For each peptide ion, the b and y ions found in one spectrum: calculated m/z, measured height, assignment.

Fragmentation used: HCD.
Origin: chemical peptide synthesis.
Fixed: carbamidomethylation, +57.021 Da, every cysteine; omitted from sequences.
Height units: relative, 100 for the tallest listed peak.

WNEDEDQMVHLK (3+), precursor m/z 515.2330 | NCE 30
MZ:147.11 intensity:55.6 assignment:y(1)
MZ:248.67 intensity:3.9 assignment:y(4)(2+)
MZ:260.20 intensity:52.1 assignment:y(2)
MZ:301.13 intensity:18.6 assignment:b(2)
MZ:397.26 intensity:85.9 assignment:y(3)
MZ:430.17 intensity:4.1 assignment:b(3)
MZ:435.73 intensity:14.8 assignment:y(7)(2+)
MZ:496.32 intensity:87.7 assignment:y(4)
MZ:500.25 intensity:12.1 assignment:y(8)(2+)
MZ:545.20 intensity:12.7 assignment:b(4)
MZ:557.76 intensity:26.4 assignment:y(9)(2+)
MZ:622.28 intensity:23.6 assignment:y(10)(2+)
MZ:627.36 intensity:100.0 assignment:y(5)
MZ:674.24 intensity:4.8 assignment:b(5)
MZ:679.31 intensity:36.6 assignment:y(11)(2+)
MZ:755.42 intensity:35.5 assignment:y(6)
MZ:789.27 intensity:17.3 assignment:b(6)
MZ:870.45 intensity:31.8 assignment:y(7)
MZ:917.33 intensity:5.2 assignment:b(7)
MZ:999.49 intensity:17.1 assignment:y(8)
MZ:1114.52 intensity:24.8 assignment:y(9)

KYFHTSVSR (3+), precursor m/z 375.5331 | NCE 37
MZ:175.12 intensity:97.0 assignment:y(1)
MZ:262.15 intensity:24.5 assignment:y(2)
MZ:343.68 intensity:22.8 assignment:y(6)(2+)
MZ:361.22 intensity:24.0 assignment:y(3)
MZ:439.23 intensity:4.8 assignment:b(3)
MZ:448.25 intensity:80.4 assignment:y(4)
MZ:549.30 intensity:100.0 assignment:y(5)
MZ:576.29 intensity:4.9 assignment:b(4)
MZ:686.36 intensity:31.6 assignment:y(6)
MZ:833.43 intensity:6.3 assignment:y(7)

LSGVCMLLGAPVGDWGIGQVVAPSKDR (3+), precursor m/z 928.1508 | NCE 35
MZ:175.12 intensity:38.7 assignment:y(1)
MZ:201.12 intensity:12.0 assignment:b(2)
MZ:258.14 intensity:15.7 assignment:b(3)
MZ:290.15 intensity:8.0 assignment:y(2)
MZ:301.67 intensity:4.5 assignment:y(5)(2+)
MZ:337.19 intensity:1.9 assignment:y(6)(2+)
MZ:357.21 intensity:9.6 assignment:b(4)
MZ:418.24 intensity:4.6 assignment:y(3)
MZ:436.25 intensity:2.0 assignment:y(8)(2+)
MZ:505.27 intensity:8.4 assignment:y(4)
MZ:528.79 intensity:2.6 assignment:y(10)(2+)
MZ:602.33 intensity:100.0 assignment:y(5)
MZ:613.85 intensity:1.1 assignment:y(12)(2+)
MZ:648.28 intensity:13.9 assignment:b(6)
MZ:673.36 intensity:79.2 assignment:y(6)
MZ:706.89 intensity:6.5 assignment:y(13)(2+)
MZ:761.37 intensity:8.2 assignment:b(7)
MZ:772.43 intensity:60.9 assignment:y(7)
MZ:792.91 intensity:4.8 assignment:y(15)(2+)
MZ:842.44 intensity:2.4 assignment:y(16)(2+)
MZ:871.50 intensity:31.3 assignment:y(8)
MZ:874.45 intensity:3.4 assignment:b(8)
MZ:890.97 intensity:19.0 assignment:y(17)(2+)
MZ:926.49 intensity:3.2 assignment:y(18)(2+)
MZ:931.47 intensity:1.5 assignment:b(9)
MZ:955.00 intensity:3.1 assignment:y(19)(2+)
MZ:999.56 intensity:13.2 assignment:y(9)
MZ:1002.51 intensity:3.4 assignment:b(10)
MZ:1011.54 intensity:3.1 assignment:y(20)(2+)
MZ:1056.58 intensity:78.6 assignment:y(10)
MZ:1068.08 intensity:1.4 assignment:y(21)(2+)
MZ:1133.60 intensity:0.9 assignment:y(22)(2+)
MZ:1169.66 intensity:13.3 assignment:y(11)
MZ:1198.63 intensity:1.1 assignment:b(12)
MZ:1226.69 intensity:37.6 assignment:y(12)
MZ:1412.76 intensity:22.5 assignment:y(13)
MZ:1527.79 intensity:5.3 assignment:y(14)
MZ:1584.81 intensity:13.3 assignment:y(15)
MZ:1683.88 intensity:3.5 assignment:y(16)
MZ:1780.93 intensity:8.5 assignment:y(17)
MZ:1783.89 intensity:1.2 assignment:b(18)
MZ:1851.97 intensity:1.1 assignment:y(18)
MZ:1908.99 intensity:2.4 assignment:y(19)

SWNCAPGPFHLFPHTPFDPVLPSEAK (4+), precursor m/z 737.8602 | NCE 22
MZ:147.11 intensity:0.7 assignment:y(1)
MZ:218.15 intensity:3.2 assignment:y(2)
MZ:266.14 intensity:2.5 assignment:y(5)(2+)
MZ:274.12 intensity:72.6 assignment:b(2)
MZ:322.68 intensity:2.6 assignment:y(6)(2+)
MZ:388.16 intensity:7.6 assignment:b(3)
MZ:420.74 intensity:7.6 assignment:y(8)(2+)
MZ:478.26 intensity:0.7 assignment:y(9)(2+)
MZ:531.28 intensity:13.5 assignment:y(5)
MZ:548.19 intensity:7.0 assignment:b(4)
MZ:577.75 intensity:0.7 assignment:b(10)(2+)
MZ:583.94 intensity:4.6 assignment:b(15)(3+)
MZ:600.32 intensity:20.9 assignment:y(11)(2+)
MZ:619.23 intensity:7.6 assignment:b(5)
MZ:634.29 intensity:0.9 assignment:b(11)(2+)
MZ:644.36 intensity:7.6 assignment:y(6)
MZ:644.67 intensity:0.6 assignment:y(17)(3+)
MZ:650.84 intensity:4.9 assignment:y(12)(2+)
MZ:665.31 intensity:2.8 assignment:b(17)(3+)
MZ:703.65 intensity:17.4 assignment:b(18)(3+)
MZ:707.82 intensity:0.5 assignment:b(12)(2+)
MZ:719.37 intensity:1.9 assignment:y(13)(2+)
MZ:726.05 intensity:2.3 assignment:y(19)(3+)
MZ:736.00 intensity:3.4 assignment:b(19)(3+)
MZ:743.43 intensity:0.8 assignment:y(7)
MZ:745.05 intensity:2.6 assignment:y(20)(3+)
MZ:767.90 intensity:3.5 assignment:y(14)(2+)
MZ:769.03 intensity:2.6 assignment:b(20)(3+)
MZ:777.40 intensity:50.7 assignment:y(21)(3+)
MZ:801.08 intensity:22.6 assignment:y(22)(3+)
MZ:806.72 intensity:1.5 assignment:b(21)(3+)
MZ:824.88 intensity:1.8 assignment:b(14)(2+)
MZ:840.48 intensity:20.8 assignment:y(8)
MZ:854.43 intensity:24.3 assignment:y(23)(3+)
MZ:875.40 intensity:8.8 assignment:b(15)(2+)
MZ:892.44 intensity:100.0 assignment:y(24)(3+)
MZ:897.97 intensity:1.9 assignment:y(16)(2+)
MZ:954.47 intensity:0.7 assignment:y(25)(3+)
MZ:955.51 intensity:2.7 assignment:y(9)
MZ:966.50 intensity:0.8 assignment:y(17)(2+)
MZ:1054.98 intensity:4.0 assignment:b(18)(2+)
MZ:1117.08 intensity:0.8 assignment:y(20)(2+)
MZ:1153.04 intensity:4.0 assignment:b(20)(2+)
MZ:1165.60 intensity:4.0 assignment:y(21)(2+)
MZ:1199.63 intensity:5.4 assignment:y(11)
MZ:1201.12 intensity:1.1 assignment:y(22)(2+)
MZ:1209.58 intensity:1.4 assignment:b(21)(2+)

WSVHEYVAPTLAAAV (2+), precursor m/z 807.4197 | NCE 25
MZ:118.09 intensity:1.8 assignment:y(1)
MZ:189.12 intensity:8.0 assignment:y(2)
MZ:260.16 intensity:4.3 assignment:y(3)
MZ:331.20 intensity:3.3 assignment:y(4)
MZ:444.28 intensity:1.4 assignment:y(5)
MZ:486.73 intensity:0.9 assignment:b(8)(2+)
MZ:510.25 intensity:1.1 assignment:b(4)
MZ:535.26 intensity:2.5 assignment:b(9)(2+)
MZ:585.78 intensity:17.6 assignment:b(10)(2+)
MZ:639.29 intensity:2.0 assignment:b(5)
MZ:642.32 intensity:37.6 assignment:b(11)(2+)
MZ:677.84 intensity:100.0 assignment:b(12)(2+)
MZ:713.36 intensity:45.8 assignment:b(13)(2+)
MZ:748.88 intensity:11.7 assignment:b(14)(2+)
MZ:802.35 intensity:2.7 assignment:b(6)
MZ:901.42 intensity:10.5 assignment:b(7)
MZ:972.46 intensity:28.2 assignment:b(8)
MZ:1069.51 intensity:0.5 assignment:b(9)
MZ:1170.56 intensity:7.7 assignment:b(10)
MZ:1283.64 intensity:4.8 assignment:b(11)
MZ:1354.68 intensity:5.9 assignment:b(12)
MZ:1425.72 intensity:2.3 assignment:b(13)

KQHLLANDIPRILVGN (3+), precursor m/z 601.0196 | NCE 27
MZ:133.06 intensity:40.1 assignment:y(1)
MZ:190.08 intensity:42.1 assignment:y(2)
MZ:254.16 intensity:1.0 assignment:b(4)(2+)
MZ:257.16 intensity:1.4 assignment:b(2)
MZ:289.15 intensity:10.4 assignment:y(3)
MZ:310.70 intensity:5.4 assignment:b(5)(2+)
MZ:346.22 intensity:7.0 assignment:b(6)(2+)
MZ:384.74 intensity:11.1 assignment:y(7)(2+)
MZ:394.22 intensity:5.1 assignment:b(3)
MZ:402.23 intensity:1.4 assignment:y(4)
MZ:403.24 intensity:5.5 assignment:b(7)(2+)
MZ:441.28 intensity:0.9 assignment:y(8)(2+)
MZ:460.75 intensity:98.2 assignment:b(8)(2+)
MZ:507.30 intensity:8.1 assignment:b(4)
MZ:517.29 intensity:38.2 assignment:b(9)(2+)
MZ:620.39 intensity:8.3 assignment:b(5)
MZ:643.87 intensity:3.9 assignment:b(11)(2+)
MZ:671.42 intensity:1.6 assignment:y(6)
MZ:691.42 intensity:5.8 assignment:b(6)
MZ:700.41 intensity:10.9 assignment:b(12)(2+)
MZ:756.95 intensity:56.2 assignment:b(13)(2+)
MZ:768.47 intensity:100.0 assignment:y(7)
MZ:772.95 intensity:0.9 assignment:y(14)(2+)
MZ:805.47 intensity:2.3 assignment:b(7)
MZ:806.49 intensity:76.7 assignment:b(14)(2+)
MZ:835.00 intensity:43.3 assignment:b(15)(2+)
MZ:881.56 intensity:4.2 assignment:y(8)
MZ:920.49 intensity:23.8 assignment:b(8)
MZ:996.58 intensity:3.1 assignment:y(9)
MZ:1033.58 intensity:6.6 assignment:b(9)
MZ:1110.63 intensity:2.3 assignment:y(10)
MZ:1181.66 intensity:1.1 assignment:y(11)

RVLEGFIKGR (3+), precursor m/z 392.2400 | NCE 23
MZ:175.12 intensity:4.5 assignment:y(1)
MZ:180.62 intensity:7.9 assignment:y(3)(2+)
MZ:232.14 intensity:25.4 assignment:y(2)
MZ:237.16 intensity:26.3 assignment:y(4)(2+)
MZ:249.66 intensity:7.4 assignment:b(4)(2+)
MZ:256.18 intensity:4.1 assignment:b(2)
MZ:310.70 intensity:14.6 assignment:y(5)(2+)
MZ:339.21 intensity:93.9 assignment:y(6)(2+)
MZ:360.24 intensity:100.0 assignment:y(3)
MZ:369.26 intensity:14.2 assignment:b(3)
MZ:460.27 intensity:5.6 assignment:y(8)(2+)
MZ:473.32 intensity:57.8 assignment:y(4)
MZ:498.30 intensity:55.4 assignment:b(4)
MZ:509.81 intensity:11.3 assignment:y(9)(2+)
MZ:555.32 intensity:76.2 assignment:b(5)
MZ:677.41 intensity:8.8 assignment:y(6)
MZ:702.39 intensity:83.4 assignment:b(6)
MZ:815.48 intensity:23.7 assignment:b(7)